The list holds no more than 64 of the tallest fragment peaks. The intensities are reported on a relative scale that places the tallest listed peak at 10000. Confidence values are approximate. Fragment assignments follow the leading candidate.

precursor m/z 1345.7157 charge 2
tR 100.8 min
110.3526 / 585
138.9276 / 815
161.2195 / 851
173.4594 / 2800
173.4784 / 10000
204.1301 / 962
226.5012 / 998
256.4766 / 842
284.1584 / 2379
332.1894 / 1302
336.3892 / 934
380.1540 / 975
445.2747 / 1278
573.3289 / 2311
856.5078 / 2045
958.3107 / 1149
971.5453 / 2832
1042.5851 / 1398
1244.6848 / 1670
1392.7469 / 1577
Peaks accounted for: 204.1301 [y2], 332.1894 [y3], 445.2747 [y4], 573.3289 [y6], 856.5078 [y9], 971.5453 [y10], 1042.5851 [y11], 1244.6848 [y13], 284.1584 [b3-H2O]
Potential peptides: {"STLITDGSSPINLFTTAN(+0.98)GLLGALQGK": "tentative"}
Observed mass: 2689.417 Da

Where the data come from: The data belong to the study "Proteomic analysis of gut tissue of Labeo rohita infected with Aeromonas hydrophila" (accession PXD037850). Derived from Labeo rohita. Recorded for this sample: material: intestine tissue; treatment: vehicle (PBS injection); time: 48 hours post infection. Proteolytic enzyme: trypsin. Tandem mass spectra were obtained on Orbitrap Fusion by means of HCD fragmentation.